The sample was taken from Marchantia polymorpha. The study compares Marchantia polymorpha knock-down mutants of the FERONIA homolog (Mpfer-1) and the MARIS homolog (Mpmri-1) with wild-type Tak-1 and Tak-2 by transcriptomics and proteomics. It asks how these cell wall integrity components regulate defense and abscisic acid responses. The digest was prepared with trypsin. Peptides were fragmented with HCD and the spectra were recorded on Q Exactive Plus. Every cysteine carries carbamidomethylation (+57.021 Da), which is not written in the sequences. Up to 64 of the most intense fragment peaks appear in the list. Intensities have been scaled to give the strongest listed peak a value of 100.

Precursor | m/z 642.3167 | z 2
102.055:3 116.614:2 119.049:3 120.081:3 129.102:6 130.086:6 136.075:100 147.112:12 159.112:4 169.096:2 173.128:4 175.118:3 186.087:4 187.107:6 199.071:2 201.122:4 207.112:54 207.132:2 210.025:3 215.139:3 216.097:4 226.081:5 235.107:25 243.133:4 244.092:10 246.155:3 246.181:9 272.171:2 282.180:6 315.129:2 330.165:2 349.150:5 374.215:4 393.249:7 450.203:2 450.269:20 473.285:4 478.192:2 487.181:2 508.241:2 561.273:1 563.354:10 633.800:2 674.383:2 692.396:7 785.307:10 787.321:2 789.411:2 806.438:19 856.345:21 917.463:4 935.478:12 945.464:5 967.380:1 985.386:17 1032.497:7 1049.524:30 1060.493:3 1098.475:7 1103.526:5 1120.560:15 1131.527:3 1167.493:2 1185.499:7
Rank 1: YANENELGFVK
Match probability: 99%
Alternative assignments: none
Modifications: none
Molecular formula: C58H86N14O19
Calculated monoisotopic mass: 1282.6194 Da
Explained intensity: 75%
Backbone bonds with an ion: 10 of 10
From protein: Photosystem II reaction center Psb28 protein (AXG93_903s1130, A0A176W136)
Protein positions: 264-274
Taxon: Marchantia polymorpha
Labelled peaks:
  136.08 Y immonium
  207.11 a2
  1049.52 y9
  235.11 b2
  450.27 y4
  806.44 y7
  1120.56 y10
  147.11 y1
  935.48 y8
  563.35 y5
  244.09 internal NE
  246.18 y2
  692.40 y6
  1032.50 y9-NH3
  393.25 y3
  282.18 y5++
  130.09 y1-NH3
  129.10 y1-H2O
  349.15 b3
  1103.53 y10-NH3
  226.08 internal NE-H2O
  243.13 internal EL
  917.46 y8-H2O
  216.10 internal NE-CO
  186.09 internal AN
  215.14 internal EL-CO
  120.08 F immonium
  102.06 E immonium
  478.19 b4
  789.41 y7-NH3
  487.18 internal NENE
  674.38 y6-H2O
  315.13 internal ANE
  633.80 parent-NH3++